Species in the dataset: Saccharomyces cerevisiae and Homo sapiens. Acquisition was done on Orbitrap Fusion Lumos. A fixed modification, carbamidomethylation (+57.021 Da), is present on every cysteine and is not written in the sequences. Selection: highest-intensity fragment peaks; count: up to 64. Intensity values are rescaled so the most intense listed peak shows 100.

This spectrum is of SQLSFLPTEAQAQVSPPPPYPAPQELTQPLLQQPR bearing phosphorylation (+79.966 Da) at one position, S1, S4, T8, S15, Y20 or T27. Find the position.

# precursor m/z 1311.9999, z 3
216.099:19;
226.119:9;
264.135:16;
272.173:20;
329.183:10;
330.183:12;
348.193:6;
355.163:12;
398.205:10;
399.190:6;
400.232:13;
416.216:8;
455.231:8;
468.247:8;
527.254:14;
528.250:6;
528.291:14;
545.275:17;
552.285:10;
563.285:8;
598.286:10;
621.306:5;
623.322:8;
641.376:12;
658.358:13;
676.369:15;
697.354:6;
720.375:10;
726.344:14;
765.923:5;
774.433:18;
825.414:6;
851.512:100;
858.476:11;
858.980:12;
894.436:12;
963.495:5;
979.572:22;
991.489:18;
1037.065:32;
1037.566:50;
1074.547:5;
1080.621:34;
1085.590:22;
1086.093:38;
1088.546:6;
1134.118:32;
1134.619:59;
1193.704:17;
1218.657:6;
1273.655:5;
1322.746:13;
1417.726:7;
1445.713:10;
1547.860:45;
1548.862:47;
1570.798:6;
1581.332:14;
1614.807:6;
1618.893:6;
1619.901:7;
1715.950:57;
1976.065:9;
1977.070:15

The modification resides on S15; written in full, SQLSFLPTEAQAQVS(+79.97)PPPPYPAPQELTQPLLQQPR. y18 2+ at 1037.065, y19 2+ at 1085.590 and y20 2+ at 1134.118 will fit S15 but will not fit Y20. Supporting ion data: b10 at 1074.547 and b12 at 1273.655. Fit: S15, not T8. Take b4 at 416.216, b5 at 563.285 and b6 at 676.369: this evidence fits S15 and not S4.

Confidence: 99%
Identified fragments:
y2	272.17
y3	400.23
y4	528.29
y5	641.38
y7	851.51
y8	979.57
y9	1080.62
y10	1193.70
y11	1322.75
y13	1547.86
y13 2+	774.43
y14	1618.89
y15	1715.95
y15 2+	858.48
y17	1976.07
y18 2+	1037.07
y19 2+	1085.59
y20 2+	1134.12
b2	216.10
b3	329.18
b4	416.22
b5	563.29
b6	676.37
b10	1074.55
b12	1273.66
y13-NH3 2+	765.92
b4-H2O	398.21
b4-NH3	399.19
b5-H2O	545.28
b6-H2O	658.36
int. PQ	226.12
int. LSF-H2O	330.18
int. LSF	348.19
int. PQE	355.16
int. PPPY	455.23
int. PQEL	468.25
int. PTEAQ	527.25
int. PPPPY	552.29
int. PTEAQA	598.29
int. PPPYPA	623.32
int. PQELTQ	697.35
int. PTEAQ 13C	528.25
y15 2+ 13C	858.98
y18 2+ 13C	1037.57
y19 2+ 13C	1086.09
y20 2+ 13C	1134.62
y13 13C	1548.86
y14 13C	1619.90
y17 13C	1977.07